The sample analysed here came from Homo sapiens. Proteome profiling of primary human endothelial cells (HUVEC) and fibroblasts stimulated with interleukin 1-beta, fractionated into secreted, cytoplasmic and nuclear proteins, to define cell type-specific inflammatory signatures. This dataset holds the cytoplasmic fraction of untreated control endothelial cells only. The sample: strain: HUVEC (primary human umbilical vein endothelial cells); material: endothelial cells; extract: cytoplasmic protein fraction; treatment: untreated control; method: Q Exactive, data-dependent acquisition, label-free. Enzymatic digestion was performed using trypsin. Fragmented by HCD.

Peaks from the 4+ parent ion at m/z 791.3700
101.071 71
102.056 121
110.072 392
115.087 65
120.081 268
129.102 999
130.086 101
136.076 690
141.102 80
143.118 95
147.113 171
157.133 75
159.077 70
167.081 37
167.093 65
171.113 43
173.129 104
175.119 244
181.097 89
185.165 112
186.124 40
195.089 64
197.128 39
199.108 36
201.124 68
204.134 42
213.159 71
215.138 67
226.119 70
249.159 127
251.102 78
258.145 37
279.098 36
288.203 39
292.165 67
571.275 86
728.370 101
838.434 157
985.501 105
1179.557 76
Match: LYKYDYN(deam)SGEELESYKGHFGPIHC(cam)VR
Match confidence: 55%
Other candidates: none
Precursor neutral mass: 3161.451 Da
Explained peaks:
ion	m/z
Imm-E	102.06
Imm-H	110.07
Imm-F	120.08
Imm-Y	136.08
y1	175.12
a2	249.16
y4	571.28
y7	838.43
y8	985.50